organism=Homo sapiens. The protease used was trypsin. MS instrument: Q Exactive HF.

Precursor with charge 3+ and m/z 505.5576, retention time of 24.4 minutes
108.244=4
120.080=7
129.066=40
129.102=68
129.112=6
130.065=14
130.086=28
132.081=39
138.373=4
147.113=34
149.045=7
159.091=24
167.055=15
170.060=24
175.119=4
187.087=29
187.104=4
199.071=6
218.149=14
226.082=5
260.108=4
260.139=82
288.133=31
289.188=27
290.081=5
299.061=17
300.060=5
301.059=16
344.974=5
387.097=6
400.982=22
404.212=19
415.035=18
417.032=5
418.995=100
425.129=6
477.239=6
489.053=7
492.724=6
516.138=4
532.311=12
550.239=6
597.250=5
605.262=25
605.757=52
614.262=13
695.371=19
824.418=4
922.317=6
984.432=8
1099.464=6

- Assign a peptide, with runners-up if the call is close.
  TWQDC(+57.02)EYKDAAK, 99%

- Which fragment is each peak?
  129.10 = y1-H2O | 130.09 = y1-NH3 | 147.11 = y1 | 159.09 = immonium W | 218.15 = y2 | 260.14 = a2 | 288.13 = b2 | 289.19 = y3 | 290.08 = int C(+57.02)E | 404.21 = y4 | 492.72 = y8^2 | 532.31 = y5 | 550.24 = y9^2 | 605.26 = y10-H2O^2 | 605.76 = y10-NH3^2 | 614.26 = y10^2 | 695.37 = y6 | 824.42 = y7 | 984.43 = y8 | 1099.46 = y9

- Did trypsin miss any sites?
  Missed sites: 1, after K8.

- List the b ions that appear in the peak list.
  b2.

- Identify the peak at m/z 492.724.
  That's y8^2 at m/z 492.724, in other words the last 8 residues (CEYKDAAK), charge 2+.